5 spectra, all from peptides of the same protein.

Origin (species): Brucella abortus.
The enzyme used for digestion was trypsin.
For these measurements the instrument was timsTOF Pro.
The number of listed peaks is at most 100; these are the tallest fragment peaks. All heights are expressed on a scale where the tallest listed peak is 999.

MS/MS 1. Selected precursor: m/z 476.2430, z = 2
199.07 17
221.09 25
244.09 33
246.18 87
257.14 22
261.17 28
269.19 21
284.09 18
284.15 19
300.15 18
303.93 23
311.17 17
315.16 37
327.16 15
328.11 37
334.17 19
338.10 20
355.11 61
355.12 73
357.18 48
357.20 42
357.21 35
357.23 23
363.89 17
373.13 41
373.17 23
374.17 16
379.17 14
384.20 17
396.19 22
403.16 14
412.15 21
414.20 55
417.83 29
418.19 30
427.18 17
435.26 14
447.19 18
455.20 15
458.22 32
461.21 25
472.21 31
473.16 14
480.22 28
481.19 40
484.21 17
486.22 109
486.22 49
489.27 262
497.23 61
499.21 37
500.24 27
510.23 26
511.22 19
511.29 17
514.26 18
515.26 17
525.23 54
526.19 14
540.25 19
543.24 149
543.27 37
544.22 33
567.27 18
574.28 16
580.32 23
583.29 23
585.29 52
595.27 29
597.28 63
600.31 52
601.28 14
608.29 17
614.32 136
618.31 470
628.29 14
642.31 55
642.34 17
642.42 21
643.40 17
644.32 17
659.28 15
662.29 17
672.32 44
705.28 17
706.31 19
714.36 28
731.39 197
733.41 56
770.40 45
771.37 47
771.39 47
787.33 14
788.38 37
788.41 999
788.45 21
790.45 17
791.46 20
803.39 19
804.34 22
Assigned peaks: y_2 at 246.18 | y_4 at 489.27 | y_5 at 618.31 | y_6 at 731.39 | y_7 at 788.41 | b_2 at 221.09 | b_3 at 334.17 | b_6 at 706.31 | y_3-18 at 357.21 | y_5-18 at 600.31 | y_5-17 at 601.28 | y_6-17 at 714.36 | y_6-18(2+) at 357.20 | y_7-18 at 770.40 | y_7-17 at 771.39 | internal EN at 244.09 | internal LEN at 357.18 | internal GLEN at 414.20 | internal ENEV at 472.21 | internal LENE at 486.22
ID: YGLENEVK
Match probability: 99%

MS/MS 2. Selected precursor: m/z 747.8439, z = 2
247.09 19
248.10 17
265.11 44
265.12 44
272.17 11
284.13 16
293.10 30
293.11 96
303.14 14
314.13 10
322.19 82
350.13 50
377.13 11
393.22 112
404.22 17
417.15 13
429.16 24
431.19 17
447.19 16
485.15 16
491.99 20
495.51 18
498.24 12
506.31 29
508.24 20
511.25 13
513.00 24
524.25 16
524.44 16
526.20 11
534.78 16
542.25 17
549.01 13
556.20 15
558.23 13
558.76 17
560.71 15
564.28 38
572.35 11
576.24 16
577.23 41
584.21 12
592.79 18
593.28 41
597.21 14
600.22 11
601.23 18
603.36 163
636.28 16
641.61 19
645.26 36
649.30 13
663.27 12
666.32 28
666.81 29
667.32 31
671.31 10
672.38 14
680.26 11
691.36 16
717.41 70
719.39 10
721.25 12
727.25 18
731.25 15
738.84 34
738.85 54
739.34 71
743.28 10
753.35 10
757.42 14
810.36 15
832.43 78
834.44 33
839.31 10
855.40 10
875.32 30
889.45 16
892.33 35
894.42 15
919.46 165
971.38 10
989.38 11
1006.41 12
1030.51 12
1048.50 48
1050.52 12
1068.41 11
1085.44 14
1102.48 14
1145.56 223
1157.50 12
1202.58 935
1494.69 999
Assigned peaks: y_2 at 322.19 | y_3 at 393.22 | y_4 at 506.31 | y_5 at 603.36 | y_6 at 717.41 | y_7 at 832.43 | y_8 at 919.46 | y_9 at 1048.50 | y_10 at 1145.56 | y_11 at 1202.58 | y_12(2+) at 666.32 | b_2 at 293.11 | b_3 at 350.13 | b_4 at 447.19 | b_5 at 576.24 | b_6 at 663.27 | b_8 at 892.33 | b_9 at 989.38 | b_10 at 1102.48 | y_9-18 at 1030.51 | y_10-18(2+) at 564.28 | y_11-18(2+) at 592.79 | y_11-17(2+) at 593.28 | b_5-18 at 558.23 | b_6-18 at 645.26 | b_8-17 at 875.32 | b_9-18 at 971.38 | b_10-17 at 1085.44 | a_2 at 265.12 | precursor-18(2+) at 738.84 | precursor-17(2+) at 739.34 | precursor at 1494.69 | internal PESD at 429.16
ID: YEGPESDNPLAFR
Match probability: 99%

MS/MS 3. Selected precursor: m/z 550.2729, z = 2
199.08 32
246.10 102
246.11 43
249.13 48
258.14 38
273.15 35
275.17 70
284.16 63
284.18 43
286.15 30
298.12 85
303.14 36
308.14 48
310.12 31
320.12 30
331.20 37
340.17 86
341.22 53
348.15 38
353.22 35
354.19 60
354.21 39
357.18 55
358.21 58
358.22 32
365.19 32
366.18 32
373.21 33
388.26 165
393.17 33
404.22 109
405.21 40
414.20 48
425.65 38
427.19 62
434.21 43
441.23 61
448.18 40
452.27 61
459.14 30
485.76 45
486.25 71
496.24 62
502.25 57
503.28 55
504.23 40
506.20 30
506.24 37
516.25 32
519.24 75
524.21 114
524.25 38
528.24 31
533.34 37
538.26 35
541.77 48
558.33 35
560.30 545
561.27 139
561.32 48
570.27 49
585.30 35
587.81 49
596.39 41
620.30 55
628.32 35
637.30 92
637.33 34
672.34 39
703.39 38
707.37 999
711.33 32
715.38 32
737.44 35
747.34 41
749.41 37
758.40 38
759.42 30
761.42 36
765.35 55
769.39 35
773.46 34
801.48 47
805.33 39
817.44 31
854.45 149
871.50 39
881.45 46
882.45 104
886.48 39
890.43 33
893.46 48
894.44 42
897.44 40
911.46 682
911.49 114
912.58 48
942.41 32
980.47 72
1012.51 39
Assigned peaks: y_2 at 275.17 | y_3 at 388.26 | y_4 at 503.28 | y_5 at 560.30 | y_6 at 707.37 | y_6(2+) at 354.19 | y_7 at 854.45 | y_8 at 911.46 | y_9 at 1012.51 | b_3 at 246.11 | b_4 at 393.17 | y_2-17 at 258.14 | y_4-17 at 486.25 | y_8-18 at 893.46 | y_8-17 at 894.44 | internal DIQ at 357.18 | internal GDIQ at 414.20
ID: STGFFGDIQK
Match probability: 99%

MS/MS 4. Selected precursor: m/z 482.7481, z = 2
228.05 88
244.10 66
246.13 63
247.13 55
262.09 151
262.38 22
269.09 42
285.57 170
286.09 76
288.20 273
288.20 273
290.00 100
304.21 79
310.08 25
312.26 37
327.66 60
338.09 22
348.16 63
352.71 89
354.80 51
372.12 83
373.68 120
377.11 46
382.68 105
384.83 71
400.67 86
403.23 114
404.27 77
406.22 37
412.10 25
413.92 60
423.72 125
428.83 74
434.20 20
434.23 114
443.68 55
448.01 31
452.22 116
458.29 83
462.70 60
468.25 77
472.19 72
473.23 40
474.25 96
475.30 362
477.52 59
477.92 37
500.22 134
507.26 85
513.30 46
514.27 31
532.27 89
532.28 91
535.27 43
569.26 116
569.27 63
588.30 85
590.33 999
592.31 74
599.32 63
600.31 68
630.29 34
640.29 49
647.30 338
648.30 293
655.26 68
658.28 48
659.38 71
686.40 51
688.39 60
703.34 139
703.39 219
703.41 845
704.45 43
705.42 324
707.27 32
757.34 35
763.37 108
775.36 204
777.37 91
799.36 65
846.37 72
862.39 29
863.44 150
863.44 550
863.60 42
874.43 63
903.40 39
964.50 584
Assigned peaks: y_3 at 404.27 | y_4 at 475.30 | y_5 at 590.33 | y_6 at 703.41 | y_7 at 863.44 | b_2 at 262.09 | b_4-18 at 472.19
ID: TC[+57.0215]IDATKR
Match probability: 99%
Probably co-isolated: TSQDEDIR, 2+, precursor 482.22. Ions: y_2 at 288.20 | y_3 at 403.23 | y_4 at 532.28 | y_5 at 647.30 | y_6 at 775.36 | y_7 at 862.39

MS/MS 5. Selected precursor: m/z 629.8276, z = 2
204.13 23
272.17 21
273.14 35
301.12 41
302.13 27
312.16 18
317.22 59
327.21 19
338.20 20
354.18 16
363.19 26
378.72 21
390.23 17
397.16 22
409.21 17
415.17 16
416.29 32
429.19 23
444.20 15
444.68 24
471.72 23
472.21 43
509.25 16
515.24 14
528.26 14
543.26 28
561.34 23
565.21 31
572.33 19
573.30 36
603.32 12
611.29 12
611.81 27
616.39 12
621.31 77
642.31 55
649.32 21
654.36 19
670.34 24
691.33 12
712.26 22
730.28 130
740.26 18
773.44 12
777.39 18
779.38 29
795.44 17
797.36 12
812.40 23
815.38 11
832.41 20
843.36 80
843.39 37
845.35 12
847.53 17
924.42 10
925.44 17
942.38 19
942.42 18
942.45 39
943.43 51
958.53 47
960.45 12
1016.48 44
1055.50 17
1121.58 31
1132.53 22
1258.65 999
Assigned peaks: y_2 at 204.13 | y_3 at 317.22 | y_4 at 416.29 | y_7 at 773.44 | y_9 at 958.53 | y_10 at 1121.58 | b_3 at 415.17 | b_5(2+) at 301.12 | b_6 at 730.28 | b_7 at 843.36 | b_8 at 942.42 | b_8(2+) at 471.72 | b_9 at 1055.50 | b_9(2+) at 528.26 | b_3-18 at 397.16 | b_6-18 at 712.26 | b_8-18 at 924.42 | a_2 at 273.14 | precursor-17(2+) at 621.31
ID: HYNADEIVLGK
Match probability: 99%

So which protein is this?
Xylose isomerase (xylA, Q57EI4).

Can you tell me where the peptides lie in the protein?
STGFFGDIQK (2-11), YEGPESDNPLAFR (14-26), HYNADEIVLGK (27-37), TCIDATKR (171-178), YGLENEVK (256-263).

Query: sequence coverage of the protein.
Residue count: 50 covered of 435 total (11%).